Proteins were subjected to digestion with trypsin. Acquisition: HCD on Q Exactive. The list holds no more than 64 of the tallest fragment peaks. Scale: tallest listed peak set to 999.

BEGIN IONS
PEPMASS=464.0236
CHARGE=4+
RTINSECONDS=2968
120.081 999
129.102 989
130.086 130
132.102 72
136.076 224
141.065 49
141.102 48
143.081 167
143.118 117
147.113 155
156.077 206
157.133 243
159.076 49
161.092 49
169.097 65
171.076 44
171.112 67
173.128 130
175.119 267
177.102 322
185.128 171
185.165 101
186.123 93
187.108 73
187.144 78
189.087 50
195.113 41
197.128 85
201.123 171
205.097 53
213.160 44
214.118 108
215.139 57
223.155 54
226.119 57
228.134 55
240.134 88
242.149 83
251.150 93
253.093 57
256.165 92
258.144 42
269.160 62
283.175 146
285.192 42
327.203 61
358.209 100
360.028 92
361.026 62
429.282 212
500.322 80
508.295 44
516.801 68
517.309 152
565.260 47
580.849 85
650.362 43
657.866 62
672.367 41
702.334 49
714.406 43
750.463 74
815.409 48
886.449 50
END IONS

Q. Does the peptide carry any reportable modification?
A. No, none.

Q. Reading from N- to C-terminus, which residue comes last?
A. It is lysine (K).

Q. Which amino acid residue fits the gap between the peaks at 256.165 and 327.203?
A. The observed gap, 71.038, agrees with the residue mass of alanine (A), 71.037.

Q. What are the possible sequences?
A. LAAAVLGGVDHVHIAPGKK [near certain, 99%]

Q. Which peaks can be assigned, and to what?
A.
y1: 147.113
y4: 429.282
y5: 500.322
y7: 750.463
y13++: 657.866
y14++: 714.406
b2: 185.128
b3: 256.165
b4: 327.203
y1-H2O: 129.102
y1-NH3: 130.086
y5-NH3++: 242.149
a2: 157.133